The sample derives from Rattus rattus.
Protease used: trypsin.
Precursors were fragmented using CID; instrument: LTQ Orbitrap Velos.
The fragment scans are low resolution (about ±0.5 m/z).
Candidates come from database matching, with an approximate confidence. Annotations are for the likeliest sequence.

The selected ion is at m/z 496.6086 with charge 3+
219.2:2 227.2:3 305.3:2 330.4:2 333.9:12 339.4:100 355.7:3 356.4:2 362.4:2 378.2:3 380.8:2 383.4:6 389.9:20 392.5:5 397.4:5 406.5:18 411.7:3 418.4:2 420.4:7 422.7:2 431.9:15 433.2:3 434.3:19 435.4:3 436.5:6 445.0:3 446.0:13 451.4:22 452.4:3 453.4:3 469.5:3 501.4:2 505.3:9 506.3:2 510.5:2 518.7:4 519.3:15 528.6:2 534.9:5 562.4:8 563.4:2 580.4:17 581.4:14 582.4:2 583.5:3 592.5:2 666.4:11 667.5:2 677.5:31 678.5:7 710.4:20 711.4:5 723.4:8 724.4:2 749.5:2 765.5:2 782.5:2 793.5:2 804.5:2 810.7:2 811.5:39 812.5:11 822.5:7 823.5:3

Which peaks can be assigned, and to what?
mz,ion
339.4,y3^2
389.9,y4^2
406.5,b4^2
434.3,b1
435.4,b1 M+1
446.0,b5-H2O^2 or y5-NH3^2
451.4,y1
452.4,y1 M+1
562.4,y2-H2O
580.4,y2
677.5,y3
678.5,y3 M+1
710.4,b3
711.4,b3 M+1
811.5,b4
812.5,b4 M+1

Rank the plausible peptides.
(+304.21)-EFETPEK(+304.21)
Confidence in the match: almost certain

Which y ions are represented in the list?
y1, y2, y3 and y4.

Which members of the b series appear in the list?
b1, b3 and b4.